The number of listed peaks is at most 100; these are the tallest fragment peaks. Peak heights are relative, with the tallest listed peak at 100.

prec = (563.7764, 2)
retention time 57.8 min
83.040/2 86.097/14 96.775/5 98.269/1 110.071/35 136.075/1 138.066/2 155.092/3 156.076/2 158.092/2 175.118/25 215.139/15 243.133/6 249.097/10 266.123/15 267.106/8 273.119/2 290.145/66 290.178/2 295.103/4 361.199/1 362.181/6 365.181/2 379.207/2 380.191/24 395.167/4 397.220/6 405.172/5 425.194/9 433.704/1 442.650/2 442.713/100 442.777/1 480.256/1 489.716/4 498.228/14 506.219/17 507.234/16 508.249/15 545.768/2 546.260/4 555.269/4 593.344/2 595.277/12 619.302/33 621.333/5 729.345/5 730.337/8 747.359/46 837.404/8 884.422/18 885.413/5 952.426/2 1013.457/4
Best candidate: IEHQITDDR (confident)
PTMs: none; Formula: C46H75N15O18; Precursor error: -2.8 ppm; Matched intensity: 88%; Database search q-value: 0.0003; Measured neutral mass: 1125.538 Da; Order not fixed by the main ion series: none
Explained peaks: 86.097 immonium L/I, 110.071 immonium H, 158.092 y1-NH3, 175.118 y1, 215.139 a2, 243.133 b2, 249.097 EH-H2O internal, 266.123 HQ internal, 267.106 EH internal, 273.119 y2-NH3, 290.145 y2, 362.181 b3-H2O, 365.181 y6-H2O^2, 379.207 HQI internal, 380.191 b3, 395.167 EHQ internal, 405.172 y3, 433.704 y7-H2O^2, 442.713 y7^2, 480.256 a4, 498.228 y8-H2O^2, 506.219 y4, 507.234 y8^2, 508.249 b4, 619.302 y5, 621.333 b5, 729.345 y6-H2O, 730.337 y6-NH3, 747.359 y6, 837.404 b7, 884.422 y7, 952.426 b8, 1013.457 y8

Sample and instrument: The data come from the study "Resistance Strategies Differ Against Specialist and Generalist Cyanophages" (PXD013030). The sample: organism: Synechococcus; treatment: cyanophage infection. Protease: trypsin. Acquisition: HCD on Q Exactive.